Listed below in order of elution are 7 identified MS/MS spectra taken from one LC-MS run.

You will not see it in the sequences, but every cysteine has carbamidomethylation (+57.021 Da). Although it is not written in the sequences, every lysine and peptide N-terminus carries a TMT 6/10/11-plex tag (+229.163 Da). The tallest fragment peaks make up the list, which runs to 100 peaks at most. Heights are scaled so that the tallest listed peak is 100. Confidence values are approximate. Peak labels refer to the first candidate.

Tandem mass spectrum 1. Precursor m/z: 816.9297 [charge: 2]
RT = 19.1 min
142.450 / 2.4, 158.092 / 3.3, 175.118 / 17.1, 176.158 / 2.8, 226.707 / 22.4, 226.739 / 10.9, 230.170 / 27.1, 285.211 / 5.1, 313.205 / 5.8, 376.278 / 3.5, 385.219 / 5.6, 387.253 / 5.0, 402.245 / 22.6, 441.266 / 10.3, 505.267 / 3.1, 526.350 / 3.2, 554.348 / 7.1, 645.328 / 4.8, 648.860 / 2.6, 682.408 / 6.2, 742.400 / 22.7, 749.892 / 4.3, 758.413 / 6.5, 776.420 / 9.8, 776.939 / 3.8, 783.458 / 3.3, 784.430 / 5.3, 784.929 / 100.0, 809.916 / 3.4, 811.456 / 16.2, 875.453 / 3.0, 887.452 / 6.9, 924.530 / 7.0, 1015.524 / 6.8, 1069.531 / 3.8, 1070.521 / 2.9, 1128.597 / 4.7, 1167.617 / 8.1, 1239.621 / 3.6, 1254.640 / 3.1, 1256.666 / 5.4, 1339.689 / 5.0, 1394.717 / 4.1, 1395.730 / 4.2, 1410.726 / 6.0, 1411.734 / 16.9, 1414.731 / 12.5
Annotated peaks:
mz,ion
784.93,p-CH4SO^2
230.17,whole tag
402.25,y3
175.12,y1
811.46,b5-CH4SO
441.27,b2-CH4SO
1167.62,b8-CH4SO
554.35,b3-CH4SO
924.53,b6-CH4SO
887.45,y7
1015.52,y8
758.41,y6
682.41,b4-CH4SO
385.22,y3-NH3
1256.67,y10
645.33,y5
1128.60,y9
1239.62,y10-NH3
158.09,y1-NH3
505.27,b2
875.45,b5
Suggested sequence: M(ox)QLQEIQDNIR, 0.99

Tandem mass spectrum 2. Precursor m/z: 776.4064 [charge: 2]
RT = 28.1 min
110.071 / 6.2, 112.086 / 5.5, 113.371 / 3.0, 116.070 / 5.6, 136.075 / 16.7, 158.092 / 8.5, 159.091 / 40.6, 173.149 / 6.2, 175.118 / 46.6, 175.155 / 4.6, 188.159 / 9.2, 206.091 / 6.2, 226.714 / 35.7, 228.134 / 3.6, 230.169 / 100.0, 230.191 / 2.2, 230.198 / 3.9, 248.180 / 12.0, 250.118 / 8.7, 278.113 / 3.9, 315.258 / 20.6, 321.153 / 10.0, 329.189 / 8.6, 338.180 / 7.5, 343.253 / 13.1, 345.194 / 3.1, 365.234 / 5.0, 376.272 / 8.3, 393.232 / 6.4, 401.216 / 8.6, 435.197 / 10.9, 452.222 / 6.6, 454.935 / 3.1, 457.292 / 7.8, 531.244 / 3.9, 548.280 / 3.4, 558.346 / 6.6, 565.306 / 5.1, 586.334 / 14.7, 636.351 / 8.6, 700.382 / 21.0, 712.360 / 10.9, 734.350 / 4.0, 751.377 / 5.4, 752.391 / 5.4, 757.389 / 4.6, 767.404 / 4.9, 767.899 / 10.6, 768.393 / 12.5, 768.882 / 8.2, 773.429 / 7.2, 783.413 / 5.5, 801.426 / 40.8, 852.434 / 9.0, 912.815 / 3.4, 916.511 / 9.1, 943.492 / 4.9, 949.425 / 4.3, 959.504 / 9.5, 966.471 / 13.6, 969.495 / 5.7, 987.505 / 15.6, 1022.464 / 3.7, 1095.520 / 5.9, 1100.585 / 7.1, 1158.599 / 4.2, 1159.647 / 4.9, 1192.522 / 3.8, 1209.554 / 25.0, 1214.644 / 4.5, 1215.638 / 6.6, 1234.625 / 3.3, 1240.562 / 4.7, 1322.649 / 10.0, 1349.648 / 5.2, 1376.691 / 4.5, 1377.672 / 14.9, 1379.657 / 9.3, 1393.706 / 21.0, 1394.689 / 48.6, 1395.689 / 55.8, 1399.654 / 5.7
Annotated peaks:
mz,ion
230.17,whole tag
175.12,y1
801.43,b5
159.09,immonium W
1209.55,y9
700.38,b4
315.26,a1
136.08,immonium Y
987.51,b6
1377.67,b9
586.33,b3
966.47,y7
343.25,b1
768.39,p-NH3^2 M+1
435.20,y3-NH3
767.90,p-NH3^2
321.15,y2-NH3
959.50,a6
852.43,y6
250.12,internal NY-CO
401.22,internal TWL
158.09,y1-NH3
768.88,p-NH3^2 M+2
457.29,b2
338.18,y2
773.43,a5
1100.59,b7
452.22,y3
1215.64,b8 M+1
558.35,a3
1095.52,y8
969.50,b6-H2O
783.41,b5-H2O
112.09,immonium R-NH3
751.38,y5
752.39,y5 M+1
565.31,y4
767.40,p-H2O^2
1214.64,b8
734.35,y5-NH3
278.11,internal NY
1192.52,y9-NH3
228.13,internal LN
Suggested sequence: LNENTWLNYR, 0.99

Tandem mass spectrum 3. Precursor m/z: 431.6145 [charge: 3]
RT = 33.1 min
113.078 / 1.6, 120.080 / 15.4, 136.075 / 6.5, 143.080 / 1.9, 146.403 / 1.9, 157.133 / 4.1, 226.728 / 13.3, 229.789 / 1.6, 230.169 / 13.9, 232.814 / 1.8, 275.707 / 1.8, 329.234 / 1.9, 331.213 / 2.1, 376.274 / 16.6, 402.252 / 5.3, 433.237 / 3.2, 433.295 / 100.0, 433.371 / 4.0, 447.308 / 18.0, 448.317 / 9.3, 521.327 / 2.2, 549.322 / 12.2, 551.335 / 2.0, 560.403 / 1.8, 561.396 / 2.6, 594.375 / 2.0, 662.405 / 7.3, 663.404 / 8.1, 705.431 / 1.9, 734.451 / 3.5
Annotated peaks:
mz,ion
447.31,y2
376.27,y1
120.08,immonium F
230.17,whole tag
549.32,b3
448.32,y2 M+1
662.41,b4
402.25,b2
521.33,a3
331.21,b1
560.40,y3
Suggested sequence: TAFLAIAK, 0.99

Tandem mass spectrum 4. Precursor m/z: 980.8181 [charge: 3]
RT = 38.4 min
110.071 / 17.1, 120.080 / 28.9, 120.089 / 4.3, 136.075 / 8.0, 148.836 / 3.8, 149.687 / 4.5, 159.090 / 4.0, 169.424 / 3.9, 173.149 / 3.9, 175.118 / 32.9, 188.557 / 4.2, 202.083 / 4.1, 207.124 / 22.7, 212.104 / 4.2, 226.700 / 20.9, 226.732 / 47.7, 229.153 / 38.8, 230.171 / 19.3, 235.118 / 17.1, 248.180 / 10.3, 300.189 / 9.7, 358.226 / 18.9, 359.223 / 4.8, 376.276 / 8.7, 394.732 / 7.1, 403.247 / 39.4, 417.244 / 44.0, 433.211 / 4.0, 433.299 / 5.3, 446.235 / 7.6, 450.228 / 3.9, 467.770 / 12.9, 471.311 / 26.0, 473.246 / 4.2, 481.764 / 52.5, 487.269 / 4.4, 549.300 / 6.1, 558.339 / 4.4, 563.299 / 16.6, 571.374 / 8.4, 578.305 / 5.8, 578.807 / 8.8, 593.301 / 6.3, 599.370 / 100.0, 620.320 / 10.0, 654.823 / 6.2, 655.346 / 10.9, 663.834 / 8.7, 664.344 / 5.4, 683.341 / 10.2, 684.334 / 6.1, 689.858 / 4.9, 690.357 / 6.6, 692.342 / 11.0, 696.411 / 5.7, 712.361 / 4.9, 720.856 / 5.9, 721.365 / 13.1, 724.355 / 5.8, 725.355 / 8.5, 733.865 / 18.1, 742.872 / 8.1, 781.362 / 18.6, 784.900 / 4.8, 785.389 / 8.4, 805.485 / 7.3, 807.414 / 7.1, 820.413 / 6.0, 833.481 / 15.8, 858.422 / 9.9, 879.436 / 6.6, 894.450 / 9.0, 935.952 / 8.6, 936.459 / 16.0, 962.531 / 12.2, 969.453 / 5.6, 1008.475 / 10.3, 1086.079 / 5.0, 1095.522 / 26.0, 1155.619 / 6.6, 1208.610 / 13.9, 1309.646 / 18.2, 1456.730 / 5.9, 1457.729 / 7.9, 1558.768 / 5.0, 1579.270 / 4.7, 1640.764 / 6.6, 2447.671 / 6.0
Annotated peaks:
mz,ion
599.37,b3
481.76,b6^2
417.24,b5^2
175.12,y1
120.08,immonium F
471.31,b2
1095.52,y10
207.12,internal PH-CO
230.17,whole tag
358.23,b1
781.36,y7
1309.65,y12
733.87,b11-H2O^2
235.12,internal PH
110.07,immonium H
563.30,b7^2
833.48,b5
1208.61,y11
962.53,b6
692.34,b10^2
1008.48,y9
683.34,b10-H2O^2
620.32,b8^2
858.42,b13-NH3^2
894.45,y8
663.83,b9^2
571.37,a3
742.87,b11^2
136.08,immonium Y
1457.73,y13 M+1
446.24,y4
805.49,a5
593.30,y5
654.82,b9-H2O^2
1456.73,y13
724.36,y6
696.41,b4
664.34,b9^2 M+1
359.22,b1 M+1
473.25,b6-NH3^2
202.08,internal NS
Suggested sequence: QLQPHEYNSGTFTLSNLGMFGVDR, 0.99

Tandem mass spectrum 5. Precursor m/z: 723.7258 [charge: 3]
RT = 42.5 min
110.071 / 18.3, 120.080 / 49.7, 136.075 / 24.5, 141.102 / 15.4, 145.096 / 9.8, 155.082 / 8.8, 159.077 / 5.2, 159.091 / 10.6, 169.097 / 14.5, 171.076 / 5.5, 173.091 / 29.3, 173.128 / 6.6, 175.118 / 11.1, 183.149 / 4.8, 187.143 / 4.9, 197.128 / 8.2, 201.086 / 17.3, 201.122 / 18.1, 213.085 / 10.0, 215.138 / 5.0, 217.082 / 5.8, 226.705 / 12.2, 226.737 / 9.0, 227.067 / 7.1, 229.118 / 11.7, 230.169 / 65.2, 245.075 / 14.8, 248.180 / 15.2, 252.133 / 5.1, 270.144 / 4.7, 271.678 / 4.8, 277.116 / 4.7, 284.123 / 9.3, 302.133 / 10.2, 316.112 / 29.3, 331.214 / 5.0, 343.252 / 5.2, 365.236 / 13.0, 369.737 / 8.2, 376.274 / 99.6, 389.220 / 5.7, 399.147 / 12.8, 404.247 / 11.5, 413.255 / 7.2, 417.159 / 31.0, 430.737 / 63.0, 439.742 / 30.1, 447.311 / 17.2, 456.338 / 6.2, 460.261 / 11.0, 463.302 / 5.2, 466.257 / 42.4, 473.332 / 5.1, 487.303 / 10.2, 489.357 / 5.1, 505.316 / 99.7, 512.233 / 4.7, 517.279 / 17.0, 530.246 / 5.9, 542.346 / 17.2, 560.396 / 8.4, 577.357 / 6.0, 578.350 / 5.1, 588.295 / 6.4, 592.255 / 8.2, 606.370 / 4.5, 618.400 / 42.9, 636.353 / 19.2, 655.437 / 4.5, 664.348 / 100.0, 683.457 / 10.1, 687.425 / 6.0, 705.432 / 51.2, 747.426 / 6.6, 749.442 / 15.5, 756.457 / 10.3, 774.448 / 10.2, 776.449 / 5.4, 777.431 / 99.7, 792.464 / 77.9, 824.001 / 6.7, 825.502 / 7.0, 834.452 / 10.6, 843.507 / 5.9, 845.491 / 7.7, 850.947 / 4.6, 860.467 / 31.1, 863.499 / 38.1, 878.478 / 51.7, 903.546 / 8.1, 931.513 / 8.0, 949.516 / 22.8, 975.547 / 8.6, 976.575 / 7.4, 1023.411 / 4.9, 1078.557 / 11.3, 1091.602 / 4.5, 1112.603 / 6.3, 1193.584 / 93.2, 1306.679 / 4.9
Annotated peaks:
mz,ion
664.35,b4
505.32,y2
777.43,b5
376.27,y1
1193.58,b9
792.46,y5
230.17,whole tag
878.48,b6
705.43,y4
120.08,immonium F
618.40,y3
863.50,y6
860.47,b6-H2O
417.16,internal TAED
173.09,internal TA
316.11,internal AED
949.52,b7
636.35,a4
201.12,internal SL
201.09,internal AE
517.28,b3
749.44,a5
245.08,internal ED
229.12,internal DL
1078.56,b8
460.26,b2
302.13,internal TAE
774.45,y5-H2O
487.30,y2-H2O
145.10,internal TA-CO
284.12,internal TAE-H2O
155.08,internal TA-H2O
197.13,internal IT-H2O
931.51,b7-H2O
845.49,y6-H2O
976.58,y7
227.07,internal ED-H2O
173.13,internal SL-CO
687.43,y4-H2O
217.08,internal ED-CO
159.08,internal AS
331.21,b1
215.14,internal IT
187.14,internal IT-CO
1091.60,y8
Suggested sequence: TEGFITAEDLASSLEK, 0.99

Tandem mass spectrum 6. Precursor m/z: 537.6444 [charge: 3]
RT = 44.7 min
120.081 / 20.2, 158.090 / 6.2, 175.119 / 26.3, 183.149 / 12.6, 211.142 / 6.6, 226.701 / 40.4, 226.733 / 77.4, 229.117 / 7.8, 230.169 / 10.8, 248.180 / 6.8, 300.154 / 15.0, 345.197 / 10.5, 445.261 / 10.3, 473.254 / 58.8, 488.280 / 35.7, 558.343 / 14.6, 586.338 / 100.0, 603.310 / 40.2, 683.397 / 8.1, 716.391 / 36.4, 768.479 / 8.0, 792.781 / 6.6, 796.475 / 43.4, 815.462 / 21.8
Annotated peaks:
mz,ion
586.34,b3
473.25,b2
796.48,b5
603.31,y5
716.39,y6
488.28,y4
175.12,y1
815.46,y7
300.15,internal LDA
558.34,a3
183.15,internal LP-CO
230.17,whole tag
345.20,b1
445.26,a2
683.40,b4
768.48,a5
229.12,internal LD
211.14,internal LP
158.09,y1-NH3
Suggested sequence: DQLPLVLDALER, 0.99

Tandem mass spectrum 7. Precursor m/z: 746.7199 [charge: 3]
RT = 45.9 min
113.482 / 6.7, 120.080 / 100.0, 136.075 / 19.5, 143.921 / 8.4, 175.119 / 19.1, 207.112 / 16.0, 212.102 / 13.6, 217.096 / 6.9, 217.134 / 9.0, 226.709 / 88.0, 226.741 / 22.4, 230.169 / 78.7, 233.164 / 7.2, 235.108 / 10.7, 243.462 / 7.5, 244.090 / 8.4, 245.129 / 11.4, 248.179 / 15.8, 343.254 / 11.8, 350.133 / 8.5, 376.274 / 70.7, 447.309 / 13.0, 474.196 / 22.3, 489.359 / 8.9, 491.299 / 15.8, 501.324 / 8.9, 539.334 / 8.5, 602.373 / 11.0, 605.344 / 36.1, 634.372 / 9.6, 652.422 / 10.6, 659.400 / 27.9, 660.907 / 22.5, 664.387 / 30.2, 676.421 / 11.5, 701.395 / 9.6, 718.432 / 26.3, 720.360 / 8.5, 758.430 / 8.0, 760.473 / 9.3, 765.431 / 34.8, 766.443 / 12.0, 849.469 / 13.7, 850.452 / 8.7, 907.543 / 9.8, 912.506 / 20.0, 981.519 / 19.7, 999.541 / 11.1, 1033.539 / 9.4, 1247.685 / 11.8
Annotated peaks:
mz,ion
120.08,immonium F
230.17,whole tag
376.27,y1
605.34,y3
765.43,b5
664.39,b4
718.43,y4
474.20,internal MLND
912.51,b6
981.52,b7-H2O
136.08,immonium Y
207.11,internal FS-CO
491.30,y2
849.47,y5
766.44,b5 M+1
343.25,b1
245.13,internal ML
999.54,b7
235.11,internal FS
701.40,y4-NH3
217.13,internal ML-CO
501.32,b3
350.13,internal SFD
244.09,internal DQ
217.10,internal FS-H2O
Suggested sequence: ITGYTFSFDQMLNDK, 0.99

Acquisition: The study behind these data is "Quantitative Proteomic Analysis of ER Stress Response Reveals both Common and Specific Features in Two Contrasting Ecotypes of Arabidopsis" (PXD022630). The specimen is from Arabidopsis thaliana. Sample details: material: whole seedlings. Digested with trypsin. MS2 spectra: HCD, acquired on Q Exactive.